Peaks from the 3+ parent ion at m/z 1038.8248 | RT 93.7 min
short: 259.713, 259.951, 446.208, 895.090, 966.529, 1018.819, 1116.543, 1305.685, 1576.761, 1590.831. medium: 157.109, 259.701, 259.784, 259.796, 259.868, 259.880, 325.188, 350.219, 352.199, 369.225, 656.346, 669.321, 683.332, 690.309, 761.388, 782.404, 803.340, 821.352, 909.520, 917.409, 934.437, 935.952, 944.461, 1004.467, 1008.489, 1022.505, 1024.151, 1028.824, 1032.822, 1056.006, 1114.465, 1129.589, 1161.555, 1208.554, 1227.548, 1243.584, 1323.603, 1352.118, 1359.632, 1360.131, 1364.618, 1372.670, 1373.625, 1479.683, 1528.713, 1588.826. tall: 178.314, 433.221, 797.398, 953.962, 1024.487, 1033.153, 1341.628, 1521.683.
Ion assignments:
369.225  y3 +PPR
1004.467  y8
1208.554  y10 +GF
1521.683  y13 +PSE
944.461  y16²⁺ +PLR
1341.628  y23²⁺
1479.683  y25²⁺ +FE
433.221  b3 +RFE
690.309  b5 +PC[+57.0215]
1114.465  b9
1227.548  b10 +L
797.398  b13²⁺ +PLR
953.962  b16²⁺ +PSE
1056.006  b18²⁺ +GF
1161.555  b20²⁺ +PN
1373.625  b23²⁺ +YC[+57.0215]T
157.109  y1-H2O
352.199  y3-NH3
935.952  y16-NH3²⁺
1576.761  b13-NH3
1364.618  b23-H2O²⁺
1032.822  precursor-H2O³⁺
1033.153  precursor-NH3³⁺
Best hit: RFEPC[+57.0215]SSSYLPLRPSEGFPNYC[+57.0215]TPPR - highly likely, 90%
Calculated monoisotopic mass: 3113.4488 Da; Precursor mass error: +1.2 ppm; Cleavages seen: 10 of 25; Protein: Keratinocyte proline-rich protein (KPRP, Q5T749); Position in protein: 274-299; Taxon: Homo sapiens; Order not shown by the fragments: F2-E3, P4-C5, S6-Y9, P11-R13, P14-E16, G17-F18, P19-N20, Y21-T23, P24-R26

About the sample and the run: The sample under study is from Homo sapiens. The proteins underwent trypsin digestion. The fragments were produced by HCD.